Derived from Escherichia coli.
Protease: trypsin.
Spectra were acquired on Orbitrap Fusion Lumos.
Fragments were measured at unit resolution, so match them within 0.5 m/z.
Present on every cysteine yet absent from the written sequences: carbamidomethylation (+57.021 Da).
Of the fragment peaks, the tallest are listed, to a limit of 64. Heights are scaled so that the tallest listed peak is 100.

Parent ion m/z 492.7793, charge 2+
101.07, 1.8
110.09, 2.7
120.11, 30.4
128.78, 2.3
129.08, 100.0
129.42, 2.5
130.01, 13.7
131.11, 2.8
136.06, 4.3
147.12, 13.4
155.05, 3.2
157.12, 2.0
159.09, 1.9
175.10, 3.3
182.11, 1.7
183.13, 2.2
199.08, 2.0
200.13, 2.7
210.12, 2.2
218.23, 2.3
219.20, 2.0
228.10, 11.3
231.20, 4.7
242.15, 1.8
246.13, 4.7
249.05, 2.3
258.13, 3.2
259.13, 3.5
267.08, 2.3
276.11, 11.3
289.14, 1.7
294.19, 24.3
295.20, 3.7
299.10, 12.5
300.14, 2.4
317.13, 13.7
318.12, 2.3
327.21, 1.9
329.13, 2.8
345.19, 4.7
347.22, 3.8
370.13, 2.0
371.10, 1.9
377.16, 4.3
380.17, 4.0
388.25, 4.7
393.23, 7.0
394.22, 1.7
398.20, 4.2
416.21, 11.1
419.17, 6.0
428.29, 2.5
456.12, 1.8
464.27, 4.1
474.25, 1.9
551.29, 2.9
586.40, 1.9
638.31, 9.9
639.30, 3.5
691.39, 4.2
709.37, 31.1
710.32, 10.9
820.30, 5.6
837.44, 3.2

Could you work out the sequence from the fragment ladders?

The 2+ precursor ion, m/z 492.7793, has neutral mass 983.544 Da.

With water plus a proton (19.018) as the starting point, the y ladder from the C-terminus reads:
y1 147.12: +128.10 = K/Q
y2 294.19: +147.07 = F
y3 393.23: +99.04 = V
y4 464.27: +71.04 = A
y5 551.29: +87.02 = S
y6 638.31: +87.02 = S
y7 709.37: +71.06 = A
y8 837.44: +128.07 = K/Q
MH+ - last y ion: 147.11 = F

Here is the b series, read from the N-terminus and starting from a proton (1.007):
b2 276.11: +275.10 = possibly C(+57.02) + D, or F + K/Q, or K/Q + M(+15.99)
b3 347.22: +71.11 = A

The peptide FKASSAVFK is the match, with a theoretical mass of 983.544 Da. The steps do not tell K from Q, so the letters chosen there are not shown by the ladders.

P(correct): 99%
Ions assigned: y_1-H2O at 129.08, y_1 at 147.12, b_2-H2O at 258.13, b_2-NH3 at 259.13, b_2 at 276.11, y_2 at 294.19, b_3-H2O at 329.13, b_3 at 347.22, y_3 at 393.23, y_3 isotope at 394.22, b_4-H2O at 416.21, y_4 at 464.27, y_5 at 551.29, y_6 at 638.31, y_6 isotope at 639.30, y_7 at 709.37, y_7 isotope at 710.32, y_8 at 837.44